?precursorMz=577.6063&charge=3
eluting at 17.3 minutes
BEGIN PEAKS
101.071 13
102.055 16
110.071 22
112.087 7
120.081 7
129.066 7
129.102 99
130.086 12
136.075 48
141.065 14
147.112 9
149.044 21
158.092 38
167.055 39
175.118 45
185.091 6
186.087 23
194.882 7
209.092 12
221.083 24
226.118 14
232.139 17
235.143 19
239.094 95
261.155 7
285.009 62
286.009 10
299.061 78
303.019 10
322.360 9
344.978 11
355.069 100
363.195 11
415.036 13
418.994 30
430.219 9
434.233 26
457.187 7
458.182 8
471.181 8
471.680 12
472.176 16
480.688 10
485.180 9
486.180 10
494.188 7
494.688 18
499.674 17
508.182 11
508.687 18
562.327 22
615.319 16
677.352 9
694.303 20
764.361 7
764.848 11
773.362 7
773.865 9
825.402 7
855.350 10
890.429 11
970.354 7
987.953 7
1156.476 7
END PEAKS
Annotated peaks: 175.12 y1 +R | 363.20 y3 +ST | 434.23 y4 +A | 562.33 y5 +K | 677.35 y6 +D | 773.36 y13(2+) | 186.09 b2 +NA | 855.35 b7 | 430.22 y8-NH3(2+) | 764.36 y13-H2O(2+) | 764.85 y13-NH3(2+) | 158.09 a2 | 101.07 imm. Q | 112.09 imm. R-NH3 | 120.08 imm. F | 773.87 y13(2+) 13C
Ranked matches:
1) NAEQFKDQADKASTR plus a sodium ion in place of a proton (+21.982 Da), site not determined | 90%
Protein match: Myosin-9 (Myh9, Q8VDD5)
Taxon: Mus musculus
Precursor neutral mass: 1729.797 Da

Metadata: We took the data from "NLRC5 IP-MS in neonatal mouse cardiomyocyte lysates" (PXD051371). Sampled organism(s): Mus musculus. Proteins were subjected to digestion with trypsin. Fragmentation was carried out by HCD, with Q Exactive HF as the instrument.